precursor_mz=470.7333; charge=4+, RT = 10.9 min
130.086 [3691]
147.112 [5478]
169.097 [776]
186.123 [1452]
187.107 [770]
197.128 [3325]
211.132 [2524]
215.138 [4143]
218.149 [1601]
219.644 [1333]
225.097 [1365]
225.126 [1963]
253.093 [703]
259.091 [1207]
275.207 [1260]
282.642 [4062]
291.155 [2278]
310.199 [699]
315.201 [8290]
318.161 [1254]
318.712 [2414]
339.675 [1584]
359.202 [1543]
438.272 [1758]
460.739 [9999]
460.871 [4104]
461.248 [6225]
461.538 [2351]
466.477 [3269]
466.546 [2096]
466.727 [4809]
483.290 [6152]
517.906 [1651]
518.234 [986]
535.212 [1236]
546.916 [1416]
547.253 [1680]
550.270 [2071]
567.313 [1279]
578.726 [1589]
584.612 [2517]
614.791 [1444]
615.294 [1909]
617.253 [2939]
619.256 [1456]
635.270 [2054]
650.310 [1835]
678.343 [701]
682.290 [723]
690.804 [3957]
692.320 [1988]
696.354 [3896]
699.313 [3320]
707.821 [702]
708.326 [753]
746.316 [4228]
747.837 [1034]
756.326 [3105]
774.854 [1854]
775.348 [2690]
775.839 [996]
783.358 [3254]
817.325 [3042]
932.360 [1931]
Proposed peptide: KLSHDAESEREDPAPAK
Confidence: very high, 99%
Formula: C78H126N24O30 | Matched intensity: 49% | Cleavages seen: 12 of 16 | Source protein: Ras-responsive element-binding protein 1 (RREB1, Q92766) | Location: 173-189 | Taxon: Homo sapiens | Order not fixed by the main ion series: S8-D12
Explained peaks: y1-NH3 at 130.09, y1 at 147.11, internal-PA at 169.10, y2 at 218.15, internal-SH at 225.10, b4-NH3++ at 225.13, internal-HD at 253.09, b5-NH3++ at 282.64, b5++ at 291.16, y3 at 315.20, b6-NH3++ at 318.16, parent-NH3++++ at 466.48, b12+++ at 466.55, parent-NH3++++ M+1 at 466.73, y5 at 483.29, y14+++ at 517.91, y15+++ at 546.92, y15+++ M+1 at 547.25, y10++ at 550.27, y16+++ at 584.61, y11++ at 614.79, y11++ M+1 at 615.29, y12++ at 650.31, b12-NH3++ at 690.80, b12++ at 699.31, y13++ at 707.82, y13++ M+1 at 708.33, b13++ at 747.84, b14-NH3++ at 774.85, b14++ at 783.36

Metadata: The sample originates from Homo sapiens. Sample details: strain: K562; treatment: none (nuclear proteome); extract: nuclear extract, FASP digest; method: label-free, SAX fractionation; fraction: SAX pH 8. The enzyme used for digestion was trypsin. Tandem mass spectra were obtained by HCD.